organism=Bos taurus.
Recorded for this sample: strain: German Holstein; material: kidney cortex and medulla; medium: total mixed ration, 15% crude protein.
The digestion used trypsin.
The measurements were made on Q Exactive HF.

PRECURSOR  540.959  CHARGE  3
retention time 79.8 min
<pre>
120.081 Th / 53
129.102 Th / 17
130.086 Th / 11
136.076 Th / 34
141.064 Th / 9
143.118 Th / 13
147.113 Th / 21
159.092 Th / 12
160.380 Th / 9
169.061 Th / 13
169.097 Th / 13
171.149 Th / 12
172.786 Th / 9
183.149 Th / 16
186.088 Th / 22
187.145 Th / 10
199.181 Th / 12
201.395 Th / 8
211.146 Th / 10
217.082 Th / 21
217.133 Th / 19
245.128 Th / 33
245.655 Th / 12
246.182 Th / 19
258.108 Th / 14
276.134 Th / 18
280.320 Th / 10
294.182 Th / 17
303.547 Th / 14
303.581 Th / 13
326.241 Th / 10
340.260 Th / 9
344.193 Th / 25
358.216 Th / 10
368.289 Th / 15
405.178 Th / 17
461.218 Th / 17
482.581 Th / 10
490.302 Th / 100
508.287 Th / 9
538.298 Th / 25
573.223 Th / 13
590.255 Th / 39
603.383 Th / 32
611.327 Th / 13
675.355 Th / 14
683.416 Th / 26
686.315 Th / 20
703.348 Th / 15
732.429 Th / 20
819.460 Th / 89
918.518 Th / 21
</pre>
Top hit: ANFQEIVSELPFVK, probability 99%
Modified residues: none; Elemental formula: C76H117N17O22; Share of listed intensity explained: 66%; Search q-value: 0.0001; Protein match: Tetratricopeptide repeat, ankyrin repeat and coiled-coil containing 1 (TANC1, G3X6E6); Neutral mass: 1619.855 Da
Identified fragments: F immonium (120.08) | y1-H2O (129.10) | y1-NH3 (130.09) | y1 (147.11) | b2-NH3 (169.06) | LP-CO internal (183.15) | b2 (186.09) | LP internal (211.15) | SE internal (217.08) | PF-CO internal (217.13) | PF internal (245.13) | y4++ (245.66) | y2 (246.18) | QE internal (258.11) | FQ internal (276.13) | LPF internal (358.22) | FQE internal (405.18) | b4 (461.22) | y4 (490.30) | b5-NH3 (573.22) | b5 (590.26) | y5 (603.38) | b6-NH3 (686.32) | b6 (703.35) | y6 (732.43) | y7 (819.46) | y8 (918.52)